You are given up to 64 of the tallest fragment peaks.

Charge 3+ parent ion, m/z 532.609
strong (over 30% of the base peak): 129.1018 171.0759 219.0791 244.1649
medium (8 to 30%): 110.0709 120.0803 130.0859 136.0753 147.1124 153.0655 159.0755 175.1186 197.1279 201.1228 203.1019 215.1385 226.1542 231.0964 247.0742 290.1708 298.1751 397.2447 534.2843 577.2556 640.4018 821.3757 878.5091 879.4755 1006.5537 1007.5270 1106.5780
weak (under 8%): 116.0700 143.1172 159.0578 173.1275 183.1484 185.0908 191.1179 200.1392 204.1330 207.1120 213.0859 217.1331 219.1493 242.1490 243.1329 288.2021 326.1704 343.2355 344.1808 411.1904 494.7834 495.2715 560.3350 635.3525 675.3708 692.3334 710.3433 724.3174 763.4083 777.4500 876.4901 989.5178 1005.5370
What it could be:
- DMTEIQTHPTVVPK, 99%
Modified residues: none | Elemental formula: C69H114N18O23S | Cleavages seen: 9 of 13 | Precursor neutral mass: 1594.805 Da | Peptide ends: one end was not made by the enzyme | Residues the ladder does not order: D1-M2, T3-E4, P9-V11
Peaks accounted for: 244.16 [y2]; 219.08 [a2]; 129.10 [y1-H2O]; 147.11 [y1]; 110.07 [Imm-H]; 640.40 [y6]; 247.07 [b2]; 226.15 [y2-H2O]; 878.51 [y8]; 397.24 [internal PTVV]; 130.09 [y1-NH3]; 298.18 [internal PTV]; 1006.55 [y9]; 560.34 [y10++]; 777.45 [y7]; 495.27 [y9-NH3++]; 326.17 [internal TEI-H2O]; 343.24 [y3]; 675.37 [y12++]; 344.18 [internal TEI]; 494.78 [y9-H2O++]

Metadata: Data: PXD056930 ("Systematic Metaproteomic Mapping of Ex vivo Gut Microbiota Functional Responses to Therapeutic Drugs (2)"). The sample was digested using trypsin. For these measurements the instrument was Orbitrap Exploris 480 and fragmentation was done by HCD.